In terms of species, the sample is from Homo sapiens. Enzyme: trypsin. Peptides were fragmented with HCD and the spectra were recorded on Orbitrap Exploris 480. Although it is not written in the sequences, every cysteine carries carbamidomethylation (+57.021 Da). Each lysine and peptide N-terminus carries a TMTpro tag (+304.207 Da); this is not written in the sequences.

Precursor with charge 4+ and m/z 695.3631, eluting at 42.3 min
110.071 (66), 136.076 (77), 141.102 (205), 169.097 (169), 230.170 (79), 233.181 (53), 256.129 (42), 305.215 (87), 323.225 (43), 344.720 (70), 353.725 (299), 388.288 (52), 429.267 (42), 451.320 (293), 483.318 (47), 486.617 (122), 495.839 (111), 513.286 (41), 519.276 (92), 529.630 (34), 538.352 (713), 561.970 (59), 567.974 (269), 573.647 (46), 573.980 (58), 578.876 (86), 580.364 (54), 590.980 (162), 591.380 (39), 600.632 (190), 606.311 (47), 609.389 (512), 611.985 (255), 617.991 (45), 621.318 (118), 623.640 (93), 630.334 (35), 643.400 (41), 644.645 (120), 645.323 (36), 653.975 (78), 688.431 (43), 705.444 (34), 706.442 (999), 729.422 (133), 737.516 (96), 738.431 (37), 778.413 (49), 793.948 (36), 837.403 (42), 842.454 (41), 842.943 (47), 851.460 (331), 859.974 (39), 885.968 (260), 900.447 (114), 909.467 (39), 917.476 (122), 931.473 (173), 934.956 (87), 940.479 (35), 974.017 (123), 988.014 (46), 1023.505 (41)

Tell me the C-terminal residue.
Lysine, written K.

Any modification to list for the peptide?
Modified: yes (phosphorylation on S5).

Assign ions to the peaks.
141.102 = PA-CO internal | 169.097 = PA internal | 256.129 = PAS internal | 305.215 = tag ion | 344.720 = y4-H2O^2+ | 353.725 = y4^2+ | 451.320 = y1 | 495.839 = b3^2+ | 519.276 = b8^3+ | 538.352 = y2 | 578.876 = b5-H3PO4^2+ | 591.380 = y3-H2O | 600.632 = b10^3+ | 609.389 = y3 | 643.400 = b6-H3PO4^2+ | 653.975 = b11^3+ | 688.431 = y4-H2O | 706.442 = y4 | 729.422 = b8-H3PO4^2+ | 737.516 = b1 | 778.413 = b8^2+ | 793.948 = b9-H3PO4^2+ | 851.460 = b10-H3PO4^2+ | 900.447 = b10^2+ | 931.473 = b11-H3PO4^2+ | 988.014 = b12-H3PO4^2+

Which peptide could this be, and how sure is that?
  KPRPS[Phospho]EGDEDCLPASK 0.99

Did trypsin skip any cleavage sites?
Zero.

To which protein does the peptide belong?
Ribonuclease P protein subunit p30 (RPP30, P78346), residues 247 to 262.

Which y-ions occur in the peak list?
y1, y2, y3 and y4.